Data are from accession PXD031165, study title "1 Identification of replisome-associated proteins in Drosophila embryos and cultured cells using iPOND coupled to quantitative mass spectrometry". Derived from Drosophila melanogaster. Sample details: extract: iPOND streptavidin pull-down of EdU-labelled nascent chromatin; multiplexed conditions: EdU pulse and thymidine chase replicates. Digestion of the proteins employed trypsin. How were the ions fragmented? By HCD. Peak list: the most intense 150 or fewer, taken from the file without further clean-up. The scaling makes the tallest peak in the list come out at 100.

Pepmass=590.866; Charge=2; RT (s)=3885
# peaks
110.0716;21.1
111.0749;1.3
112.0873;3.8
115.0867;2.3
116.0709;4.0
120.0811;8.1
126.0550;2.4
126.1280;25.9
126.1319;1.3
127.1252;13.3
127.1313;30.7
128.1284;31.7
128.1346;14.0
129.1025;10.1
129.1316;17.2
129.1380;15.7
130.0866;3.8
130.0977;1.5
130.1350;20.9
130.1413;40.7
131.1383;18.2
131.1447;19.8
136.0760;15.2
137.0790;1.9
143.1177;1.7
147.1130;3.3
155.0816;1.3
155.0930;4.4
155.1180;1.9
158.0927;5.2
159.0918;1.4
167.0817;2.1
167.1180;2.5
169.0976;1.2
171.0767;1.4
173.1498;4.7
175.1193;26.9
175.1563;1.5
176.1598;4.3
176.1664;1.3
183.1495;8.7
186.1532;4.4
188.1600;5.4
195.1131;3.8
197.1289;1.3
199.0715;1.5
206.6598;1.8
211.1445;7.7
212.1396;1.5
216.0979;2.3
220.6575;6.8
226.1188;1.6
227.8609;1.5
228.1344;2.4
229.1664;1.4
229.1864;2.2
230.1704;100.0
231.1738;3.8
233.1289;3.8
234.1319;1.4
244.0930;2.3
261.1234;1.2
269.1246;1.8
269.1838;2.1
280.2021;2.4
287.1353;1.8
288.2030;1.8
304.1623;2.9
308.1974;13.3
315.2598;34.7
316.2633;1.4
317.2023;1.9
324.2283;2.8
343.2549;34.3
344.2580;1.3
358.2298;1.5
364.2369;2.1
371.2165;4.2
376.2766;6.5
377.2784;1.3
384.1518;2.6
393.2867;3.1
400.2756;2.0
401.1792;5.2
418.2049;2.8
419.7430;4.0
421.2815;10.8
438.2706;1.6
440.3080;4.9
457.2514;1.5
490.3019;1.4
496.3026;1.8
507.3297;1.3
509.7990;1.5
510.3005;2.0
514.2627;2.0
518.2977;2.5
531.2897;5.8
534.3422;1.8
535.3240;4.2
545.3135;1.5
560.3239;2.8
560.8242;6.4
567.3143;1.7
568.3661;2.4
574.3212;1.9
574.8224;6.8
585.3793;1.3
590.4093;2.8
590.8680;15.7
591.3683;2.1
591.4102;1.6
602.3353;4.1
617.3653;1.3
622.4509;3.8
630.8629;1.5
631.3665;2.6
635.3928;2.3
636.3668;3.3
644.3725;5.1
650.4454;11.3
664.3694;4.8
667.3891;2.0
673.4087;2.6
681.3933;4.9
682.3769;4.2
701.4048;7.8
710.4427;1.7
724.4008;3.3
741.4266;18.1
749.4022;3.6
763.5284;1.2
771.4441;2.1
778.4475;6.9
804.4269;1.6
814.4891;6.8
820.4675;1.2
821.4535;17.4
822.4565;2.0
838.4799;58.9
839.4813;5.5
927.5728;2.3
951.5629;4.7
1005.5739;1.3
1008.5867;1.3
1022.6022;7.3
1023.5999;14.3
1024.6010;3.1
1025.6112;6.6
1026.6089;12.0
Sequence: [+229.1629]-LPPIINER 99%
Mods: a TMT 6/10/11-plex tag on the N-terminus; Chemical formula: C51[13C]4H94N13[15N]O14; Monoisotopic mass: 1179.7178 Da; Share of listed intensity explained: 66%; Bonds covered: 7 of 7; Species: Drosophila melanogaster; Residues the ladder does not order: none
Peak annotations:
175.1193 → y1
304.1623 → y2
418.2049 → y3
531.2897 → y4
644.3725 → y5
741.4266 → y6
371.2165 → y6 2+
838.4799 → y7
419.7430 → y7 2+
343.2549 → b1
440.3080 → b2
650.4454 → b4
763.5284 → b5
158.0927 → y1-NH3
287.1353 → y2-NH3
401.1792 → y3-NH3
514.2627 → y4-NH3
724.4008 → y6-NH3
820.4675 → y7-H2O
821.4535 → y7-NH3
315.2598 → a1
622.4509 → a4
590.8680 → p 2+
308.1974 → internal-PPI
324.2283 → internal-PII
421.2815 → internal-PPII
438.2706 → internal-PIIN
535.3240 → internal-PPIIN
567.3143 → internal-PIINE
664.3694 → internal-PPIINE
112.0873 → Imm-R-NH3
230.1704 → whole tag
126.1280 → tag reporter
126.1319 → tag reporter
127.1252 → tag reporter
127.1313 → tag reporter
128.1284 → tag reporter
128.1346 → tag reporter
129.1316 → tag reporter
129.1380 → tag reporter
130.1350 → tag reporter
130.1413 → tag reporter
131.1383 → tag reporter
131.1447 → tag reporter
231.1738 → whole tag isotope
316.2633 → a1 isotope
344.2580 → b1 isotope
591.3683 → p 2+ isotope
822.4565 → y7-NH3 isotope
839.4813 → y7 isotope